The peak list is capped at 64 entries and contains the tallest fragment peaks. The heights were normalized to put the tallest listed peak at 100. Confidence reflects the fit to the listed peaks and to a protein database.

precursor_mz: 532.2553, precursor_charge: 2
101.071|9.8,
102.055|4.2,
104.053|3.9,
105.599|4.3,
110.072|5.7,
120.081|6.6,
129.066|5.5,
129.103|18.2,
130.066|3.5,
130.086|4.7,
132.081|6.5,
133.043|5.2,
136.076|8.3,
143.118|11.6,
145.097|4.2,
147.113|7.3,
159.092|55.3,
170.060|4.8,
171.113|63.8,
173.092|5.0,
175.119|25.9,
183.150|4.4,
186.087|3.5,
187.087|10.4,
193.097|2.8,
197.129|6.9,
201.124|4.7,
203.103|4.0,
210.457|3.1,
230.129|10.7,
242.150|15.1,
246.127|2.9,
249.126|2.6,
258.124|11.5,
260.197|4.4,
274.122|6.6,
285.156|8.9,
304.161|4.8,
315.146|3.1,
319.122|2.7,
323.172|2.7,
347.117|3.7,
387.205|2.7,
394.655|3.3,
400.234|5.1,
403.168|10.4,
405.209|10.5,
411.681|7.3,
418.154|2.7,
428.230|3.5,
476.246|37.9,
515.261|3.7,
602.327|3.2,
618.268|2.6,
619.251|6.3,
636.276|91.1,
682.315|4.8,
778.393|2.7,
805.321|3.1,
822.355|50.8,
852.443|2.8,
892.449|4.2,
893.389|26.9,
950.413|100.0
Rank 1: IGAWC(cam)ATER (prob. 99%)
Monoisotopic mass: 1062.4917 Da; Precursor error: +4.1 ppm; Bond coverage: 8 of 8; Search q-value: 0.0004; Protein match: Metalloendopeptidase (LOC116303691, A0A6P8IRY5); Residues: 483-491; Residues the ladder does not order: none
Matched peaks:
mz,ion
950.413,y8
636.276,y5
171.113,b2
159.092,imm(W)
822.355,y6
476.246,y4
893.389,y7
175.119,y1
242.150,b3
143.118,a2
258.124,internal-AW
230.129,internal-AW-CO
405.209,y3
403.168,y6-NH3^2
101.071,internal-GA-CO
411.681,y6^2
619.251,y5-NH3
129.066,internal-GA
133.043,imm(C(cam))
400.234,a4
173.092,internal-AT
304.161,y2
145.097,internal-AT-CO
102.055,imm(E)
347.117,internal-WC(cam)
428.230,b4
315.146,internal-GAW
319.122,internal-WC(cam)-CO
418.154,internal-AWC(cam)
618.268,y5-H2O

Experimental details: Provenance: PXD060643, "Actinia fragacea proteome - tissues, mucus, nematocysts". The sample is from Actinia fragacea. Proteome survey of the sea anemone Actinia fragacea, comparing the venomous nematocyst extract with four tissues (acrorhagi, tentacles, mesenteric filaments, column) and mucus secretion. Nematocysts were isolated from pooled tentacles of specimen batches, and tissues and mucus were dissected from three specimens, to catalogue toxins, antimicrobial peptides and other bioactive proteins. Conditions of this sample: extract: SDT buffer protein extract, trypsin digest. The sample was digested using trypsin. Which instrument and fragmentation? Q Exactive HF and HCD.